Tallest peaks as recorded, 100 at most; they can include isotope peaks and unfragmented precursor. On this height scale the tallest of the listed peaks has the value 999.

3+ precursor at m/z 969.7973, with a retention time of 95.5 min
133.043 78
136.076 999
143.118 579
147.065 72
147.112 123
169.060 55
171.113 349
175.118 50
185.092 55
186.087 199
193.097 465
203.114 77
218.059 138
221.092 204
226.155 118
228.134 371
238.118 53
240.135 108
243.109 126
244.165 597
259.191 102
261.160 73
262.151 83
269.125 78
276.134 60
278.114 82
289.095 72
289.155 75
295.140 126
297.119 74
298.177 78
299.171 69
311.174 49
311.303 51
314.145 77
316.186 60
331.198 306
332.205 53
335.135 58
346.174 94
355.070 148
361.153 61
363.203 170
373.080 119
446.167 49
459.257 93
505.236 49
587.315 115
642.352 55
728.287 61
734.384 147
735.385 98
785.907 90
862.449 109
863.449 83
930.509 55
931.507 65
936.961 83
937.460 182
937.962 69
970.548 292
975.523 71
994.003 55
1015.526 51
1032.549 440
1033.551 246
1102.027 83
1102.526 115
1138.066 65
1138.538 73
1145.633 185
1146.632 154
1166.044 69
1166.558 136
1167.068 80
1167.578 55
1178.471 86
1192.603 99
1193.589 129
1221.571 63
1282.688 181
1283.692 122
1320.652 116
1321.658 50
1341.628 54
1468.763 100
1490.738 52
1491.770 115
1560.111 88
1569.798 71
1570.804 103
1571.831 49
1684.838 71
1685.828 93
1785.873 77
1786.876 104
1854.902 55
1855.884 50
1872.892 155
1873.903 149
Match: GIGYGQGAGC[Carbamidomethyl]LSTDTGEHLGLQFQQSPK picked at isotope +1
Conf.: probable
PTMs: carbamidomethylation on C10
Protein match: Cysteine and glycine-rich protein 3 (CSRP3, P50461)
Organism: Homo sapiens
Interpreted peaks:
  133.043 immonium C(cam)
  136.076 immonium Y
  143.118 a2
  147.112 y1
  171.113 b2
  185.092 internal SP
  186.087 internal GQ
  193.097 internal GY-CO
  218.059 internal GC[Carbamidomethyl]
  221.092 internal GY
  226.155 y2-H2O
  228.134 b3
  243.109 internal GQG
  244.165 y2
  276.134 internal QF
  278.114 internal GYG
  289.095 internal AGC[Carbamidomethyl]
  299.171 internal GLQ
  314.145 internal GQGA
  331.198 y3
  332.205 y3 isotope
  361.153 internal C[Carbamidomethyl]LS
  459.257 y4
  587.315 y5
  734.384 y6
  735.385 y6 isotope
  862.449 y7
  863.449 y7 isotope
  936.961 y17++
  937.460 y17++ isotope
  937.962 y17++ 2nd isotope
  975.523 y8
  1015.526 y9-NH3
  1032.549 y9
  1033.551 y9 isotope
  1102.027 y20++
  1102.526 y20++ isotope
  1145.633 y10
  1146.632 y10 isotope
  1166.044 y22++
  1221.571 y23-NH3++
  1282.688 y11
  1283.692 y11 isotope
  1468.763 y13
  1569.798 y14
  1570.804 y14 isotope
  1684.838 y15
  1685.828 y15 isotope
  1785.873 y16
  1786.876 y16 isotope
  1854.902 y17-H2O
  1872.892 y17
  1873.903 y17 isotope

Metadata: The material is from Homo sapiens. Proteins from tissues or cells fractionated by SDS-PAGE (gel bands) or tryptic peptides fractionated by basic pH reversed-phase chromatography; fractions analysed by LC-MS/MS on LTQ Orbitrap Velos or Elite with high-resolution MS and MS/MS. Experimental condition: clinical group: histologically normal; time: fetal; material: heart; extract: SDS-PAGE gel protein fractionation; method: gel fractionation, LTQ Orbitrap Velos; fraction: 21. Proteins were cut into peptides with trypsin. Dissociation method: HCD.